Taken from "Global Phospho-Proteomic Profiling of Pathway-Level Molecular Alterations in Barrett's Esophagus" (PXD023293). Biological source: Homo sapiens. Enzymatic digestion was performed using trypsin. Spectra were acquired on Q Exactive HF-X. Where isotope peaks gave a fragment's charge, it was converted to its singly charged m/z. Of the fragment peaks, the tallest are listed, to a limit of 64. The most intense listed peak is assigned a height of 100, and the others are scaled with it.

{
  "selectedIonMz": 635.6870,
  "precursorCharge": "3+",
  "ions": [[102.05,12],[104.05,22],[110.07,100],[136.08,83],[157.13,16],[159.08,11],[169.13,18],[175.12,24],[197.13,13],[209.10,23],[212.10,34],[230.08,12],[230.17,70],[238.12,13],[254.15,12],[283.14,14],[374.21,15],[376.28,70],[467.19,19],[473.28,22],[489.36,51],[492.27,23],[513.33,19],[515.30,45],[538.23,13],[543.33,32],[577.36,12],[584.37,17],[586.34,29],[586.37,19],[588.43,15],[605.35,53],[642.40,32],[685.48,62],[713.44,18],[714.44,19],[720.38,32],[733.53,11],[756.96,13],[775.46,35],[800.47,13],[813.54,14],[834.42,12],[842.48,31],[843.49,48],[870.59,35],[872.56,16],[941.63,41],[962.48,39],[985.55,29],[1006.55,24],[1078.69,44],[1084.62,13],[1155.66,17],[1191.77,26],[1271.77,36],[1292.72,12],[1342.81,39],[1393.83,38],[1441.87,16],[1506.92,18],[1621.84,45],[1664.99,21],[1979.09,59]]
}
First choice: (+229.16)-DFIDNQMLLLVAQR
Est. probability: 90%
Mods: a TMT 6/10/11-plex tag on the N-terminus | Monoisotopic mass: 1904.0393 Da | Error: -0.0 ppm | Cleavages seen: 9 of 13 | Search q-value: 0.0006 | Protein match: Protein phosphatase Slingshot homolog 3 (SSH3, Q8TE77) | Measured neutral mass: 1904.039 Da | Order not fixed by the main ion series: D1-F2, M7-L9, A12-Q13
Peak annotations:
ion	m/z
y1	175.12
y3	374.21
y4	473.28
y5	586.37
b2	492.27
b3	605.35
b4	720.38
b5	834.42
b6	962.48
a3	577.36
imm(M)	104.05
intact tag	230.17